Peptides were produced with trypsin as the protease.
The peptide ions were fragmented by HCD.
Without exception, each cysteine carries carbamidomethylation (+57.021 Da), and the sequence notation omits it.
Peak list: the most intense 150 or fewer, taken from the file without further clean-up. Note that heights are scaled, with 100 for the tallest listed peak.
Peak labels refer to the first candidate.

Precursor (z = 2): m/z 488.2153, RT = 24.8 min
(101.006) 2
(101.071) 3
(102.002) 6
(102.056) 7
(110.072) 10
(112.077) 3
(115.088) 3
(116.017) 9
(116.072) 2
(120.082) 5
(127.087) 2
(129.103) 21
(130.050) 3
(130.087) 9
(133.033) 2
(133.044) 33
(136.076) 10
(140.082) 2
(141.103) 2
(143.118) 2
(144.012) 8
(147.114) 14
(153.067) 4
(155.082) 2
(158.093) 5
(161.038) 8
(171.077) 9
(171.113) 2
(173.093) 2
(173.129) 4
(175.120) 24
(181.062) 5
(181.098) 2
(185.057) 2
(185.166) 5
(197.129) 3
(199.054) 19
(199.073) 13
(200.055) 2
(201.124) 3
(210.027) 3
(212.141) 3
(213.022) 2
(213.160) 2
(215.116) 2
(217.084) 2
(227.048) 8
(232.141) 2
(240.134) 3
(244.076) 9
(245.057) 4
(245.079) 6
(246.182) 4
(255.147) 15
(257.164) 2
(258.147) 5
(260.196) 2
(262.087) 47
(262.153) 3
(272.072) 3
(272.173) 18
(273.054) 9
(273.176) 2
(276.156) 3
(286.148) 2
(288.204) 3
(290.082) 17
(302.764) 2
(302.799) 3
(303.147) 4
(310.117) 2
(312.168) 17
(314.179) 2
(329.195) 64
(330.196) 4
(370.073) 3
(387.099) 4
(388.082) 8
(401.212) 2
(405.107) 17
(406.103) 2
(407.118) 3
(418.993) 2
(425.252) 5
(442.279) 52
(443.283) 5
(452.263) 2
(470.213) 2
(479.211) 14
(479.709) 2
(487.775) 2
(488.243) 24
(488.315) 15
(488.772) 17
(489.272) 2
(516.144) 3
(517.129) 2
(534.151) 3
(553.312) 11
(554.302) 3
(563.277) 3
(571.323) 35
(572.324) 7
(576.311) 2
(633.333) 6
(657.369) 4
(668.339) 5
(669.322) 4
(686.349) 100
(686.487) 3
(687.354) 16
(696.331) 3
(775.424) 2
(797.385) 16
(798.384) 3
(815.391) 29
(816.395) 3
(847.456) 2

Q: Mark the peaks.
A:
102.056,imm E
127.087,int GP-CO
133.044,a1
143.118,int LG-CO
155.082,int GP
158.093,y1-NH3
171.113,int LG
175.120,y1
217.084,int ED-CO
245.079,int ED
255.147,y2-NH3
262.087,a2
272.072,b2-H2O
272.173,y2
273.176,y2 13C
290.082,b2
312.168,y3-NH3
329.195,y3
330.196,y3 13C
387.099,b3-H2O
405.107,b3
425.252,y4-NH3
442.279,y4
443.283,y4 13C
479.211,parent-H2O 2+
479.709,parent-H2O 2+ 13C
516.144,b4-H2O
534.151,b4
553.312,y5-H2O
571.323,y5
572.324,y5 13C
668.339,y6-H2O
669.322,y6-NH3
686.349,y6
687.354,y6 13C
797.385,y7-H2O
798.384,y7-H2O 13C
815.391,y7
816.395,y7 13C

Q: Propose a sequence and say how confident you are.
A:
1. CEDELGPR (0.99)